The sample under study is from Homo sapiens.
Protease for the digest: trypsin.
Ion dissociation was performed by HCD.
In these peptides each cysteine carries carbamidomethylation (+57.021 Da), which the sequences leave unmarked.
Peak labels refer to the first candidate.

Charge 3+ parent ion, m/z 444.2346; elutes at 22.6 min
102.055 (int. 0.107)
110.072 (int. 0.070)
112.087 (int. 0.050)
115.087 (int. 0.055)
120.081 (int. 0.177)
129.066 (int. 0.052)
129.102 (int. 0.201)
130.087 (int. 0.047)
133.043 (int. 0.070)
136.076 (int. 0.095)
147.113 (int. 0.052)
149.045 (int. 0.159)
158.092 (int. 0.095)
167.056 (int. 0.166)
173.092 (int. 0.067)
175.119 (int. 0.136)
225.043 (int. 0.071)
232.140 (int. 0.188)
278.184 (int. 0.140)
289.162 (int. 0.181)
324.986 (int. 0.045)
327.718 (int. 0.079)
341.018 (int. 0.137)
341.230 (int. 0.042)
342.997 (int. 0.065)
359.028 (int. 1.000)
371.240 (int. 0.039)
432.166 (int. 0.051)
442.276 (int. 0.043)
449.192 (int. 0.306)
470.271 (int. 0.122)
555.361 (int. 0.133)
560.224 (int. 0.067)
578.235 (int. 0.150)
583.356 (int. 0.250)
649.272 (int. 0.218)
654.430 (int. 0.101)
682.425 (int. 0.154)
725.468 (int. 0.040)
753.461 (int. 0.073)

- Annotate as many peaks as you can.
  102.06 immonium E, 112.09 immonium R-NH3, 133.04 immonium C(cam), 158.09 y1-NH3, 175.12 y1, 232.14 y2, 289.16 y3, 341.23 b3, 432.17 y4-NH3, 442.28 a4, 449.19 y4, 470.27 b4, 555.36 a5, 560.22 y5-H2O, 578.24 y5, 583.36 b5, 649.27 y6, 654.43 a6, 682.43 b6, 725.47 a7, 753.46 b7

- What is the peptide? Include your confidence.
  ALRELVAECGGR - 0.99